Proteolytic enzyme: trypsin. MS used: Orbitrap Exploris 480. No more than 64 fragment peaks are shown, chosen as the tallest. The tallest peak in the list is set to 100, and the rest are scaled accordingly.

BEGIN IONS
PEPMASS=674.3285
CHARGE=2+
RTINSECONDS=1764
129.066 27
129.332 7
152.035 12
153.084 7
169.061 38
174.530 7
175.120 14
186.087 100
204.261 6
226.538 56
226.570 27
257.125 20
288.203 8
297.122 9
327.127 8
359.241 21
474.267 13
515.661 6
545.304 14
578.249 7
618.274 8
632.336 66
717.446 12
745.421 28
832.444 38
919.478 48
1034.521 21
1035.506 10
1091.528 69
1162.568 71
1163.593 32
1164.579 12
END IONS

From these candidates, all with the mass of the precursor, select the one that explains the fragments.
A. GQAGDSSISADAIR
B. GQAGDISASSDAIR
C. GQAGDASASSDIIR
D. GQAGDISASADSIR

A, GQAGDSSISADAIR.

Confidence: high, 99%
Assigned peaks:
ion	m/z
y(1)	175.120
y(2)	288.203
y(3)	359.241
y(4)	474.267
y(5)	545.304
y(6)	632.336
y(7)	745.421
y(8)	832.444
y(9)	919.478
y(10)	1034.521
y(11)	1091.528
y(12)	1162.568
b(2)	186.087
b(3)	257.125
b(2)-NH3	169.061
b(4)-NH3	297.122
int AG	129.066